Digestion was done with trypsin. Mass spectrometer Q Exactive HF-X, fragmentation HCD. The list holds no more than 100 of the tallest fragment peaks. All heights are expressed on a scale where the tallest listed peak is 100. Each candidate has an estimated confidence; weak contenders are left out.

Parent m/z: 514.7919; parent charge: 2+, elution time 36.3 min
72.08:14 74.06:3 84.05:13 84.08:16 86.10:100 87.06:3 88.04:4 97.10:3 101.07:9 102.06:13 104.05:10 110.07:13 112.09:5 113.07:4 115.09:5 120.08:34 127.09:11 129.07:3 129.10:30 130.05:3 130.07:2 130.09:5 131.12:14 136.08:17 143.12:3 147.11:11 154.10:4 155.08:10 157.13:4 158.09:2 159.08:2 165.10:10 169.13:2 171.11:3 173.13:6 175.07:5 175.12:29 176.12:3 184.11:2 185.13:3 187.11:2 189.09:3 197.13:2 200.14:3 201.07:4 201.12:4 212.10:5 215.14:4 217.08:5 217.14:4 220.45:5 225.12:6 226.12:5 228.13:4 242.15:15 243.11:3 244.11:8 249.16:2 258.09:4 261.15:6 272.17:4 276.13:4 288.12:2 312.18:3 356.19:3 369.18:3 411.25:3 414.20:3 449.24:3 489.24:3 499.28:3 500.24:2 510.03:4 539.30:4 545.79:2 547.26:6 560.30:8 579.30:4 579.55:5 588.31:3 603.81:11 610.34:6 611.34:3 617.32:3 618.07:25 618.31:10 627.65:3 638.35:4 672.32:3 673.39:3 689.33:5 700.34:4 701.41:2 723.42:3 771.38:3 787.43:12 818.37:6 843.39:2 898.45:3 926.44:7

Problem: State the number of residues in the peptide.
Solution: A total of 9 residues.

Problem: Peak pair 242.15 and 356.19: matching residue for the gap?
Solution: Delta = 114.04; match: asparagine (N) (residue mass 114.04).

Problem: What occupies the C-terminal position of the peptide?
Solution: That is lysine (K).

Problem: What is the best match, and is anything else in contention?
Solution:
* LQNLGELNK 99%

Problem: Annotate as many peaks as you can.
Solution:
L/I immonium 86.10
y1-H2O+ 129.10
K-NH3 immonium 84.08
b2+ 242.15
E-H2O immonium 84.05
E immonium 102.06
y7+ 787.43
y1+ 147.11
Q immonium 101.07
y5+ 560.30
y2+ 261.15
b2-NH3+ 225.12
y1-NH3+ 130.09
y6+ 673.39
N immonium 87.06
int NLGE 414.20
b3+ 356.19
y8-H2O++ 449.24
y8-NH3+ 898.45

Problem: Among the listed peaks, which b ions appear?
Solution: b2 and b3.

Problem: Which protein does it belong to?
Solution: Sestrin-1 (SESN1, Q9Y6P5), residues 161 to 169.

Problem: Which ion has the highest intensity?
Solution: m/z 86.10 is identified as L/I immonium, representing the immonium ion of leucine or isoleucine.

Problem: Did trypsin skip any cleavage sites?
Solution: Missed sites: 0.